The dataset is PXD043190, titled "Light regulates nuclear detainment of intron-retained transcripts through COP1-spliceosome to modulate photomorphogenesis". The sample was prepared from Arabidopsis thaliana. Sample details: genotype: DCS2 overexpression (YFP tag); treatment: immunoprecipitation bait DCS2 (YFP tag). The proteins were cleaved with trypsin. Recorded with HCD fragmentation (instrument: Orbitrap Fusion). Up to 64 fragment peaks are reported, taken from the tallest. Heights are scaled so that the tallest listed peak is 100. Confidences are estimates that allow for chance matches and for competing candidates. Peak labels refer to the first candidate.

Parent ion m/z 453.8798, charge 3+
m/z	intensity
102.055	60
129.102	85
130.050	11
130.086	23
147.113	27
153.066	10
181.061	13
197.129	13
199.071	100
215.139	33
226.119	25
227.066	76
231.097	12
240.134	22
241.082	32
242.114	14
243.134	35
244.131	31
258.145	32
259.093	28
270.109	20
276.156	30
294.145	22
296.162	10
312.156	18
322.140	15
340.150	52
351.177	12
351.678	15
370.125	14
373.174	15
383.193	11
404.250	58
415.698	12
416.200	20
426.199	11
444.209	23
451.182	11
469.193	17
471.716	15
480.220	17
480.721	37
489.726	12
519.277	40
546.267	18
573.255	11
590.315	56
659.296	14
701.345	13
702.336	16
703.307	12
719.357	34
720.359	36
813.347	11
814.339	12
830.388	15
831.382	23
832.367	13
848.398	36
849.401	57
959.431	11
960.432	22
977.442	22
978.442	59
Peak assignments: 102.055 imm(E); 129.102 y1-H2O+; 130.086 y1-NH3+; 147.113 y1+; 242.114 a3+; 258.145 y2-H2O+; 270.109 b3+; 276.156 y2+; 294.145 internal-S[Dehydrated]EL-H2O; 312.156 internal-S[Dehydrated]EL; 351.177 y6-H2O++; 373.174 internal-DKE; 383.193 b4+; 404.250 y3+; 415.698 y7-H2O++; 444.209 internal-EADK; 480.220 y8-H2O++; 519.277 y4+; 590.315 y5+; 701.345 y6-H2O+; 702.336 y6-NH3+; 719.357 y6+; 830.388 y7-H2O+; 848.398 y7+; 959.431 y8-H2O+; 977.442 y8+
Leading candidate: AS[Dehydrated]ELEEEADKEK [very low] / ASE[Dehydrated]LEEEADKEK [very low] / ASELE[Dehydrated]EEADKEK [very low] / ASELEE[Dehydrated]EADKEK [very low]
Measured neutral mass: 1358.618 Da